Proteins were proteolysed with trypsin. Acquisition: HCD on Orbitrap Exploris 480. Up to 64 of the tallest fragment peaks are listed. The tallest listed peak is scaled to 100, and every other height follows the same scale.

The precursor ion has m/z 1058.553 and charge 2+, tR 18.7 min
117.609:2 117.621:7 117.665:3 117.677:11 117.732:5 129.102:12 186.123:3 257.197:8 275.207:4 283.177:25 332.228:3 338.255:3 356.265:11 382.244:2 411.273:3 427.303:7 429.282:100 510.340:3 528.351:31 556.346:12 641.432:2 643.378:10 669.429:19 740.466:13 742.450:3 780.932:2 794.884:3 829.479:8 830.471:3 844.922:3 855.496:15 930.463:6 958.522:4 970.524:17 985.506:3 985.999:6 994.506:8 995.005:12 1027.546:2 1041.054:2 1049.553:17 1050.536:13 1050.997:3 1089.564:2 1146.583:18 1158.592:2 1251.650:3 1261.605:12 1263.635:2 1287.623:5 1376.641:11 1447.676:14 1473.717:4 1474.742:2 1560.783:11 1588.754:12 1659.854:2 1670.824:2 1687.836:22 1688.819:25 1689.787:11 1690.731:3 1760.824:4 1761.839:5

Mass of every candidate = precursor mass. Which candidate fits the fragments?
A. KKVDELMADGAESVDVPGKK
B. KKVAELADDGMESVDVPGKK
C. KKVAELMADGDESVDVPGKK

Choose B, KKVAELADDGMESVDVPGKK. Matched fragment ions of the b and y series: 20 for A, 33 for B and 26 for C.

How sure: 0.99
Labelled peaks: y4 (429.282); y5 (528.351); int(PGK) (283.177); b16 (1687.836); b6 (669.429); y11 (1146.583); b9 (970.524); parent-18^2+ (1049.553); b8 (855.496); y14 (1447.676); b7 (740.466); b5 (556.346); b15 (1588.754); y1-18 (129.102); y19^2+ M+1 (995.005); y12 (1261.605); y16 (1689.787); y13 (1376.641); b3 (356.265); y6 (643.378); y19^2+ (994.506); y8 (829.479); b2 (257.197); b4 (427.303); y18^2+ (930.463); y19-17^2+ (985.999); b12 (1287.623); y17 M+1 (1761.839); y9 (958.522); b14 (1473.717); y17 (1760.824); y2 (275.207); y4-18 (411.273); y7 (742.450); b19^2+ (985.506); int(GK) (186.123); y3 (332.228); b3-18 (338.255); b15^2+ (794.884); b11 (1158.592); a6 (641.432); y10 (1089.564); b10 (1027.546); int(VPGK) (382.244)